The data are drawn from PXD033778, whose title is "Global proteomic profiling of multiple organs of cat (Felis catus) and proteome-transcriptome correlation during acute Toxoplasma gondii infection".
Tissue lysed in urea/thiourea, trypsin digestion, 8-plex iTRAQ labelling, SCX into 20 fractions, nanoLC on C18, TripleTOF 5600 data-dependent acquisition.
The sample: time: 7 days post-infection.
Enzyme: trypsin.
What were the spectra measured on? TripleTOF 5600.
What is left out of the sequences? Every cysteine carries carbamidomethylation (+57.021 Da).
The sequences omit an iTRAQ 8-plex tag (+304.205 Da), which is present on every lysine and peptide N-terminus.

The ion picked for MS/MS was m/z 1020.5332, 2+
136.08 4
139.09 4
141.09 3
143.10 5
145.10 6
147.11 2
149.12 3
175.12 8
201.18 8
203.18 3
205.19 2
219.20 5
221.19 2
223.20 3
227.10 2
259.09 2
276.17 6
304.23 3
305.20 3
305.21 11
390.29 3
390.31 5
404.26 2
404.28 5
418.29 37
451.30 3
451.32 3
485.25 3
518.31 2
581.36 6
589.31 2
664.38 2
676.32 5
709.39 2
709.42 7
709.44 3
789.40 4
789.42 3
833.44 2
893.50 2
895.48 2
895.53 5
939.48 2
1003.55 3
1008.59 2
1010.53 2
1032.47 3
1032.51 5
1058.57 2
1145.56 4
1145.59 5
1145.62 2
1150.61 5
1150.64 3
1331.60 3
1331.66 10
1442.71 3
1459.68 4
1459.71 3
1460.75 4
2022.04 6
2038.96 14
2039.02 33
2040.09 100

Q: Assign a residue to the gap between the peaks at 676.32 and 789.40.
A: Here the gap is 113.08, a match for leucine or isoleucine (L/I) with its residue mass of 113.08.

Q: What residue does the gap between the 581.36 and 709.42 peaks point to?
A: Delta = 128.06; match: glutamine (Q) (residue mass 128.06).

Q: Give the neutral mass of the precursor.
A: 2039.052 Da, from (m/z − 1.00728) × 2.

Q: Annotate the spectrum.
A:
  175.12 y1 +R
  276.17 y2 +T
  676.32 y6
  789.40 y7 +L
  1032.51 y9 +NE
  1145.59 y10 +I
  1331.66 y11 +W
  1459.71 y12 +Q
  418.29 b1 +I
  581.36 b2 +Y
  709.42 b3 +Q
  1008.59 b5 +WI
  1442.71 y12-NH3
  390.31 a1
  136.08 imm(Y)
  305.21 cleaved tag

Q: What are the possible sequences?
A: IYQWINELSSPETR
Assignment confidence: near certain

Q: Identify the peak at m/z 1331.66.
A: mz=1331.66; ion=y11; description=the last 11 residues (WINELSSPETR), charge 1+